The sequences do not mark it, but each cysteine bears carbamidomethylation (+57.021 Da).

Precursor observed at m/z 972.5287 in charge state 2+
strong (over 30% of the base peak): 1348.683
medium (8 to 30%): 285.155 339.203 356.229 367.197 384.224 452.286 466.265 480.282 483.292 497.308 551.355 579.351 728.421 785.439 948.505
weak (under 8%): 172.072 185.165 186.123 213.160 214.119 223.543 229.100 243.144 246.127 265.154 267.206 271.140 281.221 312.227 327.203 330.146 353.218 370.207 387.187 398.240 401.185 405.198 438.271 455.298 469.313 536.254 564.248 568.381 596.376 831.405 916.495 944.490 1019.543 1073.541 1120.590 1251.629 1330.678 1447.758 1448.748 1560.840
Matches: {"LGNVLVPMTAYGPLIEEK": "near certain, 99%"}
PTMs: none | Elemental formula: C89H146N20O26S | Calculated monoisotopic mass: 1943.0438 Da | Precursor mass error: -0.5 ppm | Intensity explained: 75% | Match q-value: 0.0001 | From protein: Deoxyhypusine synthase (dys2, A0A060HJS1) | Position in protein: 132-149 | Measured neutral mass: 1943.043 Da | Order taken from the database: L1-N3, P13-I15, E16-K18
Ions assigned:
| m/z | ion |
|---|---|
| 172.072 | int(GN) |
| 185.165 | int(VL-CO) |
| 186.123 | int(NV-CO) |
| 213.160 | int(VL) |
| 214.119 | int(NV) |
| 229.100 | int(PM) |
| 271.140 | int(GNV) |
| 285.155 | b3 |
| 312.227 | int(VLV) |
| 327.203 | int(NVL) |
| 330.146 | int(PMT) |
| 356.229 | a4 |
| 367.197 | b4-NH3 |
| 384.224 | b4 |
| 387.187 | y3-H2O |
| 401.185 | int(PMTA) |
| 405.198 | y3 |
| 469.313 | a5 |
| 480.282 | b5-NH3 |
| 497.308 | b5 |
| 564.248 | int(PMTAY) |
| 568.381 | a6 |
| 579.351 | b6-NH3 |
| 596.376 | b6 |
| 728.421 | y6 |
| 785.439 | y7 |
| 948.505 | y8 |
| 1019.543 | y9 |
| 1120.590 | y10 |
| 1251.629 | y11 |
| 1330.678 | y12-H2O |
| 1348.683 | y12 |
| 1447.758 | y13 |
| 1560.840 | y14 |

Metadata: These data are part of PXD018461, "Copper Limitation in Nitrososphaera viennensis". Sample: Nitrososphaera viennensis EN76. The proteins underwent trypsin digestion. Recorded on Q Exactive Plus. Multiply charged fragments may be listed at their singly charged m/z, since the data were charge-deconvoluted.